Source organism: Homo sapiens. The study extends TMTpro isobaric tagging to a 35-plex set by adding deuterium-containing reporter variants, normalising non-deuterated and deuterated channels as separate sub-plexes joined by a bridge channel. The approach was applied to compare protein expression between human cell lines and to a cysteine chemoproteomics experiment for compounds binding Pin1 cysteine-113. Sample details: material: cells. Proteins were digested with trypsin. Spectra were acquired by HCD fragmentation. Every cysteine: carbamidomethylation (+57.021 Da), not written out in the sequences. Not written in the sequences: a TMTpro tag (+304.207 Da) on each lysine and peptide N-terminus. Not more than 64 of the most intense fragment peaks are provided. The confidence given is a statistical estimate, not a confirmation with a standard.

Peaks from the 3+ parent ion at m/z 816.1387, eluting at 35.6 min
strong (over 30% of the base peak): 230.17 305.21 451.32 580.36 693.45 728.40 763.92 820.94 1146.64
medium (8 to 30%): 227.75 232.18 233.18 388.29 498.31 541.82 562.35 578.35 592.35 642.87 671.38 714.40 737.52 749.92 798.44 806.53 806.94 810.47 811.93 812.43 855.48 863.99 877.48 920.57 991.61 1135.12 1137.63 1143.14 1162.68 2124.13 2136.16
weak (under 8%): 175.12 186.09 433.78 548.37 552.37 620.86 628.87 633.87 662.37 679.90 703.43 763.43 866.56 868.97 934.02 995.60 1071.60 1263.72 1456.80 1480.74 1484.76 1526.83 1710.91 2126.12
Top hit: KEESTTGNANLLEK - 99%
Mods: only the fixed ones
Matched intensity: 69%
Protein match: Nucleolar protein 8 (NOL8, Q76FK4)
Position in protein: 106-119
Species: Homo sapiens
Measured neutral mass: 2445.394 Da
Peak assignments: 186.09 (int NA), 305.21 (cleaved tag), 433.78 (b2++), 451.32 (y1), 498.31 (b3++), 541.82 (b4++), 562.35 (y2-H2O), 580.36 (y2), 592.35 (b5++), 633.87 (b6-H2O++), 642.87 (b6++), 662.37 (b7-H2O++), 671.38 (b7++), 693.45 (y3), 728.40 (b8++), 737.52 (b1), 763.92 (b9++), 806.53 (y4), 810.47 (prec-NH3+++), 811.93 (b10-H2O++), 812.43 (b10-NH3++), 820.94 (b10++), 866.56 (b2), 868.97 (b11-NH3++), 877.48 (b11++), 920.57 (y5), 934.02 (b12++), 991.61 (y6), 995.60 (b3), 1162.68 (y8), 1263.72 (y9), 1526.83 (b9)